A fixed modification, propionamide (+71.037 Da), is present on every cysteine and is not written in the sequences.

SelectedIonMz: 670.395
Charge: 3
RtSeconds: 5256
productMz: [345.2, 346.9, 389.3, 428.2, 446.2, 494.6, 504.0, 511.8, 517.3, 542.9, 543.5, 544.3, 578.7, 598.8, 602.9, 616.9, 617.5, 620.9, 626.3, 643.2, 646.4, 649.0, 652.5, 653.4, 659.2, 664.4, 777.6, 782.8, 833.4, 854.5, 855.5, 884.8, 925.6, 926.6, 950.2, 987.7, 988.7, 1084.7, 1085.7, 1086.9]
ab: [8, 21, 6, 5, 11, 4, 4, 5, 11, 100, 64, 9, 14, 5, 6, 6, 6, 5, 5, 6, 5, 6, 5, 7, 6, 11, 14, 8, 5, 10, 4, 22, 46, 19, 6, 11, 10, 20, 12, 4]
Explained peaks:
mz,ion
345.2,y3
389.3,y7²⁺
446.2,y4
494.6,y9²⁺
511.8,b10²⁺
517.3,y5
542.9,y10²⁺
578.7,y11²⁺
616.9,b12²⁺
643.2,y12²⁺
646.4,y6-H2O
664.4,y6
777.6,y7
782.8,b15²⁺
854.5,b8
855.5,b8 13C
884.8,y17²⁺
925.6,b9
926.6,b9 13C
987.7,y9
1084.7,y10
1085.7,y10 13C
Top hit: LKPVVSTEAPPIIFATPTK, 99%
PTMs: none | Species: Homo sapiens | Neutral mass: 2008.163 Da | Termini: one end was not made by the enzyme

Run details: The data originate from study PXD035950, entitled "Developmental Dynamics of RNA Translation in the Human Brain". Sampled organism(s): Homo sapiens. Sample conditions: material: neurons. The proteins had been digested by trypsin. Acquisition: CID on LTQ Orbitrap Velos. Fragment tolerance: 0.5 m/z.